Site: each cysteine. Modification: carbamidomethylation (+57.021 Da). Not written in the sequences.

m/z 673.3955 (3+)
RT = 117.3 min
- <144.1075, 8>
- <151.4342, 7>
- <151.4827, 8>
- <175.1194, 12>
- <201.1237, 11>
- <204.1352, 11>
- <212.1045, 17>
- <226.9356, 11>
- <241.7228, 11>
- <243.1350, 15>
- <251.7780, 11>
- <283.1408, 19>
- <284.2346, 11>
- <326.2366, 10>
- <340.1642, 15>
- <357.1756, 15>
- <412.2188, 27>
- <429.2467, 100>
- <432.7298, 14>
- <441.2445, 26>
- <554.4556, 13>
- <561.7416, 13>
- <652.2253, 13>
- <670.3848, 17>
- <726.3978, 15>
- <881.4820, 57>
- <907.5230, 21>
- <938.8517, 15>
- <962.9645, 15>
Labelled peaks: {"y2+ +GK": 204.1352, "y4+ +PQ": 429.2467, "y7+ +GAI": 670.3848, "y9+ +PN": 881.4820, "y9++": 441.2445, "b2+ +LS": 201.1237, "y4-NH3+": 412.2188, "y9-NH3++": 432.7298, "b10-H2O+": 907.5230, "int(PN)": 212.1045, "int(PQG)": 283.1408, "int(PNGA)": 340.1642}
Candidate: LSLPGTGVSLLVPNGAIPQGK
ID confidence: 90%
PTMs: none; Chemical formula: C91H156N24O27; Precursor error: +3.7 ppm; Backbone bonds with an ion: 5 of 20; Organism: Mus musculus; Precursor neutral mass: 2017.165 Da

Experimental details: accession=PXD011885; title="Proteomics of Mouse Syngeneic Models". The sample is from Mus musculus. Lysis in 100 mM sodium carbonate; 20,000 g pellet as membrane fraction solubilised in RIPA; FASP digestion with trypsin/LysC; nano-LC C18 EASY-Spray column on Q Exactive, label-free (LFQ). Sample details: strain: LLCsr; tumor type: lung cancer; extract: membrane-enriched fraction. Proteins were digested with trypsin. Instrument and fragmentation method: Q Exactive, HCD.